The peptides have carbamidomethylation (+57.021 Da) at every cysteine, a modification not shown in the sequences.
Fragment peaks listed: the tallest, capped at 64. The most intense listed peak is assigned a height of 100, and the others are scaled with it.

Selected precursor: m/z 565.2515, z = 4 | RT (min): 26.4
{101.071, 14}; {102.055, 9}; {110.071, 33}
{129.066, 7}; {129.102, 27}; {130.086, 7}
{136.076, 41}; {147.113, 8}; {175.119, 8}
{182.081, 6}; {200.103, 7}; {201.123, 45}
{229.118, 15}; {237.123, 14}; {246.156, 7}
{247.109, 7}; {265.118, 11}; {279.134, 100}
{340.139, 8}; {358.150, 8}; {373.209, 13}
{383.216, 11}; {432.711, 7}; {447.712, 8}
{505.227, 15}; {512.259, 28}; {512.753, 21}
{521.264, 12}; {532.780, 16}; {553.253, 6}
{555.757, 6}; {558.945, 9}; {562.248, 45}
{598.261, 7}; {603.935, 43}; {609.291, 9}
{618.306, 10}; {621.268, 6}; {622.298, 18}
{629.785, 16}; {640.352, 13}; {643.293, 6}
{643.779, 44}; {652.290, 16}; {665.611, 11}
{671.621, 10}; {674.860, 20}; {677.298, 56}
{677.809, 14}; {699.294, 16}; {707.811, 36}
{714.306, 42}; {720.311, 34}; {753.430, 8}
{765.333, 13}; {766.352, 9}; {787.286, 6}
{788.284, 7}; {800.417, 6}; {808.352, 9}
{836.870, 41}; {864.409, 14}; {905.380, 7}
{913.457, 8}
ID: VEGYHGEDQSDQCLKEHAR
Reliability: very strong
Other contenders: none
PTMs: only the fixed ones
Calculated monoisotopic mass: 2256.9818 Da
Mass error: -2.2 ppm
Matched intensity: 45%
Protein: Methylcrotonoyl-CoA carboxylase subunit alpha, mitochondrial (MCCC1, Q96RQ3)
Residues: 178-196
Protein's organism: Homo sapiens
Peptide ends: one end was not made by the enzyme
Peaks accounted for: 175.12 y_1 +R, 246.16 y_2 +A, 383.22 y_3 +H, 512.26 y_4 +E, 640.35 y_5 +K, 753.43 y_6 +L, 913.46 y_7 +C, 521.26 y_8 2+ +Q, 622.30 y_10 2+ +SD, 808.35 y_13 2+ +EDQ, 836.87 y_14 2+ +G, 603.94 y_15 3+ +H, 677.30 y_17 3+ +GY, 720.31 y_18 3+ +E, 229.12 b_2 +VE, 643.29 b_6, 671.62 b_17 3+, 512.75 y_8-NH3 2+, 677.81 y_11-NH3 2+, 201.12 a_2, 358.15 internal GYH, 101.07 imm. Q, 102.06 imm. E, 110.07 imm. H, 136.08 imm. Y

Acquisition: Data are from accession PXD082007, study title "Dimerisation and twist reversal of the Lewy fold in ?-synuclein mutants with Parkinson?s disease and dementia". Taxonomy: Homo sapiens. Sample conditions: material: brain; extract: sarkosyl-insoluble fraction; method: label-free LC-MS/MS, Q Exactive Plus. Digestion protease: trypsin. Fragmentation was carried out by HCD.